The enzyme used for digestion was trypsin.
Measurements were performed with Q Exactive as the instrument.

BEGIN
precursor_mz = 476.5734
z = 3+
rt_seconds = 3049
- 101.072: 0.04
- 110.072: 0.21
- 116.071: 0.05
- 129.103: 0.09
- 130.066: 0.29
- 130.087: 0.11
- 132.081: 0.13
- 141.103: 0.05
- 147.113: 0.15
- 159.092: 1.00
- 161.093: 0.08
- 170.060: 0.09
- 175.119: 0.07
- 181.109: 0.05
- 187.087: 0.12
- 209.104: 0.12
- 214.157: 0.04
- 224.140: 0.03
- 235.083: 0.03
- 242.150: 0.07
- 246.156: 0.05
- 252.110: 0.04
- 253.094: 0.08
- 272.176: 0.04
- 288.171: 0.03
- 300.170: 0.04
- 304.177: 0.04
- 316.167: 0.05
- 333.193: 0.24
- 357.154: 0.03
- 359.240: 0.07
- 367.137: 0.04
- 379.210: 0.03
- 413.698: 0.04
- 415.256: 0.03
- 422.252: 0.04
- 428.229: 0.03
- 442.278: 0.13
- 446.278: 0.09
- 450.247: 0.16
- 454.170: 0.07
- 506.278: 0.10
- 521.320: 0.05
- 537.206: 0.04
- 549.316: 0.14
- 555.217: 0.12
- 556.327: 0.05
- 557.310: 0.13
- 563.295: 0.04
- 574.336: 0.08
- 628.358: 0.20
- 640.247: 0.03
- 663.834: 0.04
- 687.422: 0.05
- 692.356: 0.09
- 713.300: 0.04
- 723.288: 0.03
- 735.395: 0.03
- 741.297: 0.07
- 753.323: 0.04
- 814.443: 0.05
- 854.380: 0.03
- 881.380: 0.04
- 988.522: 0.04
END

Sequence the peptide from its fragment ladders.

Precursor (3+) at m/z 476.5734: neutral mass 1426.698 Da.

The y series is read from the C-terminus and starts from water plus a proton (19.018):
y1 147.113: +128.095 = K
y2 333.193: +186.080 = W
y3 446.278: +113.085 = L/I
y4 574.336: +128.058 = Q
y5 687.422: +113.086 = L/I
y7 988.522: +301.100 = a mass that would fit D + W
Between the last y ion and the whole peptide (MH+): 439.18 = an unread stretch

b-ion series, N-terminus onward, starting at 1.007 (a proton):
b ion 555.217: +554.210 = an unread stretch
b ion 741.297: +186.080 = W
b ion 854.380: +113.083 = L/I

Between the cleavages of b 555.217 and y 988.522, by the precursor mass: 115.03 = D

From these steps alone: [gap 439.18]DWLQLWK. Any L could be I.

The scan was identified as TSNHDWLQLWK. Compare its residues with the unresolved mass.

TSNH accounts for the 439.18 gap (calc. 439.182).
The peptide's calculated mass is 1426.699 Da.

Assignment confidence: 99%
Ions assigned:
ion	m/z
y1 +K	147.113
y2 +W	333.193
y3 +L	446.278
y4 +Q	574.336
y5 +L	687.422
y7 +DW	988.522
y8++ +H	563.295
y10++ +SN	663.834
b5	555.217
b6 +W	741.297
b7 +L	854.380
y1-H2O	129.103
y1-NH3	130.087
y2-NH3	316.167
y4-H2O	556.327
y4-NH3	557.310
b5-H2O	537.206
b6-H2O	723.288
a2	161.093
a6	713.300
internal-LQ-CO	214.157
internal-LQ	242.150
internal-NH	252.110
internal-HD	253.094
internal-WL-CO	272.176
internal-WL	300.170
internal-NHD	367.137
internal-WLQ	428.229
internal-SNHD	454.170
immonium Q	101.072
immonium H	110.072
immonium W	159.092
Likely interfering peptide: HAIGAVWWM(ox)LAR [z=3] - y1 175.119, b2 209.104, y2 246.156, y3 359.240, b4 379.210, b5 450.247, y4 506.278, b6 549.316, y5 692.356, b7 735.395